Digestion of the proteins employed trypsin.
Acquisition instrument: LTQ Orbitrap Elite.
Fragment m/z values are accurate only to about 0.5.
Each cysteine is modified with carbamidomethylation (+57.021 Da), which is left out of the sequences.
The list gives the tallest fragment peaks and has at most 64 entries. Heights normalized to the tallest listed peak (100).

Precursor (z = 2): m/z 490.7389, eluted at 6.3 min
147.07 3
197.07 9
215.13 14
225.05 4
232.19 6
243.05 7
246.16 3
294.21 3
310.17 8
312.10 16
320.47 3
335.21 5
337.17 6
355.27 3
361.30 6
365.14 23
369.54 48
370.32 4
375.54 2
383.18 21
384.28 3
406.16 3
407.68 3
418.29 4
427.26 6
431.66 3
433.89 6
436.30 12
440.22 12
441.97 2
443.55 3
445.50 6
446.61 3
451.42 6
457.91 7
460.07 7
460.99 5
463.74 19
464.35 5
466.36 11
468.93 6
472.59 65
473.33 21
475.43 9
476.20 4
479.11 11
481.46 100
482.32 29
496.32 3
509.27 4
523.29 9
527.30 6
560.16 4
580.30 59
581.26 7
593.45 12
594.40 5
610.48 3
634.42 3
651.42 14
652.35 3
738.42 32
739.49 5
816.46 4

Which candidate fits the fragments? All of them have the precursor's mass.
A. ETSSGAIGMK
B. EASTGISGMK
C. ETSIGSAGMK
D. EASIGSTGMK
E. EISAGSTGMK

E, EISAGSTGMK. For the b and y ions, the match counts are 3 for A, 3 for B, 5 for C, 6 for D and 10 for E.

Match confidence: almost certain, 99%
Labelled peaks: y1 at 147.07; a2 at 215.13; b2-H2O at 225.05; b2 at 243.05; b3-H2O at 312.10; y3 at 335.21; y8++ at 369.54; b4-H2O at 383.18; b4-H2O isotope at 384.28; y4-H2O at 418.29; y4 at 436.30; b5-H2O at 440.22; p-H2O++ at 481.46; y5 at 523.29; b6-H2O at 527.30; y6 at 580.30; y6 isotope at 581.26; y7 at 651.42; y7 isotope at 652.35; y8 at 738.42; y8 isotope at 739.49; b9-H2O at 816.46